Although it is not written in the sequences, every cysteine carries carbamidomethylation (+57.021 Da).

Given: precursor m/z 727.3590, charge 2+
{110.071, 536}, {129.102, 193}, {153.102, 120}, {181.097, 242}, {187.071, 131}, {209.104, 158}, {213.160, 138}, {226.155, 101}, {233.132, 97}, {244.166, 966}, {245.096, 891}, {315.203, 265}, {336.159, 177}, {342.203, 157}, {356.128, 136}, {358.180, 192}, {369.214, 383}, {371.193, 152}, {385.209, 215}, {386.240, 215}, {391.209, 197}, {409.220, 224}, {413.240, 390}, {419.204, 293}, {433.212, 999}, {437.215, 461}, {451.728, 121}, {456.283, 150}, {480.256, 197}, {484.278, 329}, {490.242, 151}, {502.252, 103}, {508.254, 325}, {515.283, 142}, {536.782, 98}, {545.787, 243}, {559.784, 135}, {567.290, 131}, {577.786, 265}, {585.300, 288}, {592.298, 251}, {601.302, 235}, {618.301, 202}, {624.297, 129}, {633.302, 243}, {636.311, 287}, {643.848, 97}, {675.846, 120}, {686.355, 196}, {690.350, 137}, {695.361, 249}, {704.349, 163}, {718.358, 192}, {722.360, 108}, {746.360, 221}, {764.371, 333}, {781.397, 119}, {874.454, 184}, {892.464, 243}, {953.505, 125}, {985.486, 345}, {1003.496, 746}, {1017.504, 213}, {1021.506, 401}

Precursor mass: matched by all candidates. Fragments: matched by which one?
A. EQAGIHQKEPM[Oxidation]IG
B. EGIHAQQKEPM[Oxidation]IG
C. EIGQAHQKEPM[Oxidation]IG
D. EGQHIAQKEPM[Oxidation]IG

Answer: B, EGIHAQQKEPM[Oxidation]IG.

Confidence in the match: secure
Identified fragments:
  336.159 y3
  433.212 y4
  690.350 y6
  1017.504 y9
  577.786 y10++
  187.071 b2
  437.215 b4
  508.254 b5
  636.311 b6
  764.371 b7
  892.464 b8
  1021.506 b9
  559.784 b10++
  633.302 b11++
  369.214 y4-CH4SO
  953.505 y9-CH4SO
  545.787 y10-CH4SO++
  419.204 b4-H2O
  490.242 b5-H2O
  618.301 b6-H2O
  746.360 b7-H2O
  874.454 b8-H2O
  1003.496 b9-H2O
  502.252 b9-H2O++
  624.297 b11-H2O++
  409.220 a4
  480.256 a5
  695.361 precursor-CH4SO++
  718.358 precursor-H2O++
  209.104 HA internal
  245.096 PM[Oxidation] internal
  358.180 PM[Oxidation]I internal
  110.071 imm(H)